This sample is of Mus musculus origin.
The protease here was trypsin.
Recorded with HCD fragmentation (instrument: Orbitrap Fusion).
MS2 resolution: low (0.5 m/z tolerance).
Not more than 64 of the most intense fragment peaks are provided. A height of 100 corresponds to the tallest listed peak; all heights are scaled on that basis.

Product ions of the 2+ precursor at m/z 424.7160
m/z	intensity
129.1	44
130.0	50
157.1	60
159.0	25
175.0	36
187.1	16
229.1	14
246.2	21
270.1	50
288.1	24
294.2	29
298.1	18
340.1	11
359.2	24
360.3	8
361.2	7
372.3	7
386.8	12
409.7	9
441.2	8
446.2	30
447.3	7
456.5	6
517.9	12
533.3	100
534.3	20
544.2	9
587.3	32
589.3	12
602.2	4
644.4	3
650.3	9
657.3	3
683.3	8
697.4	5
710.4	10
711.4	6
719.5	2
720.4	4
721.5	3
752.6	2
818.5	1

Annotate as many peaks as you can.
175.0 -> y1 | 246.2 -> y2 | 359.2 -> y3 | 446.2 -> y4 | 533.3 -> y5 | 719.5 -> y6 | 157.1 -> y1-H2O | 229.1 -> y2-NH3 | 298.1 -> b2-H2O | 657.3 -> b6-NH3 | 288.1 -> a2 | 159.0 -> imm(W) | 447.3 -> y4 13C | 534.3 -> y5 13C

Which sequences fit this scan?
1. EWSSLAR	high

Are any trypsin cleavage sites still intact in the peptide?
No missed sites.

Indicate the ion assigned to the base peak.
m/z 533.3 is labelled y5, which refers to the last 5 residues (SSLAR), charge 1+.